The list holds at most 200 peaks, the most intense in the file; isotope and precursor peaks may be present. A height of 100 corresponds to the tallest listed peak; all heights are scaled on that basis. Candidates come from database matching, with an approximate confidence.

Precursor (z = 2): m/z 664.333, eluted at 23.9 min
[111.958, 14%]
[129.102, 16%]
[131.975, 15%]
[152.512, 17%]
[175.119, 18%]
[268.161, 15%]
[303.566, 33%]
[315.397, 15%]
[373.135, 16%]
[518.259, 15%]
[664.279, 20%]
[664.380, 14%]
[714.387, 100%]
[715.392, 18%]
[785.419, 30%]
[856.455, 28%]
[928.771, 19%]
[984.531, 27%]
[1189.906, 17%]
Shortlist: {"VDEGAAAPVSGGAAR": 0.90}
Mods: none | Molecular formula: C54H90N18O21 | Monoisotopic mass: 1326.6528 Da | Bonds covered: 6 of 14 | Source protein: Bridge-like lipid transfer protein family member 3A (BLTP3A, F1MCM3) | Protein positions: 1080-1094 | Measured neutral mass: 1326.651 Da | Order taken from the database: V1-E3, G4-A5, P8-V9, S10-A14
Assigned peaks: 714.387 [y8] | 785.419 [y9] | 856.455 [y10] | 984.531 [y12] | 715.392 [y8 isotope] | 175.119 [y1] | 373.135 [internal DEGA] | 518.259 [y6]

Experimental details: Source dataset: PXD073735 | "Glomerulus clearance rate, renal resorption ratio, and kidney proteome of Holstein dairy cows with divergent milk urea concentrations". This sample is of Bos taurus origin. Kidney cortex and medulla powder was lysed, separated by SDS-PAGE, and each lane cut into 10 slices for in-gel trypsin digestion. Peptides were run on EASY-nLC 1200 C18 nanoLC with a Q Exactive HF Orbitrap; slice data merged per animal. Sample conditions: strain: German Holstein; material: kidney cortex and medulla; medium: total mixed ration, 15% crude protein. Digested with trypsin. These spectra were measured on Q Exactive HF.